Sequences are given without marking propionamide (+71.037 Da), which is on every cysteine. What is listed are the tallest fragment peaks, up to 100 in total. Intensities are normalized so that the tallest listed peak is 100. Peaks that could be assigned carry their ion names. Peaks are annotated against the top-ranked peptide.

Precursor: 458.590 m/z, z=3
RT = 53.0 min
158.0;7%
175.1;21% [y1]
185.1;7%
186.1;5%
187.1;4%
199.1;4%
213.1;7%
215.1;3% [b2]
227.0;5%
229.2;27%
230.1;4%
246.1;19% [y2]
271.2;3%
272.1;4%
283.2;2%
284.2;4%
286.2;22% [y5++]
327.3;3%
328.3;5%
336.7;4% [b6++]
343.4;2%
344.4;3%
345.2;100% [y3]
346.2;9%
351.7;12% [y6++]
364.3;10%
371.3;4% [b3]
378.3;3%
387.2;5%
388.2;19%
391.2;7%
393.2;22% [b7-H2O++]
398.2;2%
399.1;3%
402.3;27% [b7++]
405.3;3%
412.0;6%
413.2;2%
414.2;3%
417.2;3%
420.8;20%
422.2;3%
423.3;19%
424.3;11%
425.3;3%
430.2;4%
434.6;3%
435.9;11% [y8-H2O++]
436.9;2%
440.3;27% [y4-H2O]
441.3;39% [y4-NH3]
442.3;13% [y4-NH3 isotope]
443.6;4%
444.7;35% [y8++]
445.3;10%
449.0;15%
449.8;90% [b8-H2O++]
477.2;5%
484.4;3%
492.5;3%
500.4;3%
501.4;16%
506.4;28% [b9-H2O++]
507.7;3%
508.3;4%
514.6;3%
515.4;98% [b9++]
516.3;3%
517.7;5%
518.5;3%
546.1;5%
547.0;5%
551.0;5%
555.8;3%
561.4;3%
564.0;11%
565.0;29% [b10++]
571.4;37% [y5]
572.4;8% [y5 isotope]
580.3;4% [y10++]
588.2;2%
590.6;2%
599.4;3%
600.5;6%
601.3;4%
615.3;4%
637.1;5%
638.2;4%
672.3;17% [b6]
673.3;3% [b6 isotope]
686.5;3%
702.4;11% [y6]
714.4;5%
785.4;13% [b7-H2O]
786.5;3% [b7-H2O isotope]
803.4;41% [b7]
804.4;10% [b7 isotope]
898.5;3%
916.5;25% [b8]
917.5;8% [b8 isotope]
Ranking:
- TLRDDAMLLVAR - 99%
Chemical formula: C58H104N18O18S | Theoretical neutral mass: 1372.7497 Da | Explained intensity: 67% | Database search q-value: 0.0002 | Precursor neutral mass: 1372.748 Da

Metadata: Recorded for this sample: run type: fraction series; organism: Methanosaeta and Candidatus Velamenicoccus archaeovorus (enrichment culture); material: cells; medium: methanogenic medium with limonene as carbon source; extract: 10 000 S pellet (10kS cells); fraction: gel slice 04. Digestion: trypsin. Tandem mass spectra were obtained on LTQ Orbitrap Velos by means of CID fragmentation. Fragment tolerance: 0.5 m/z.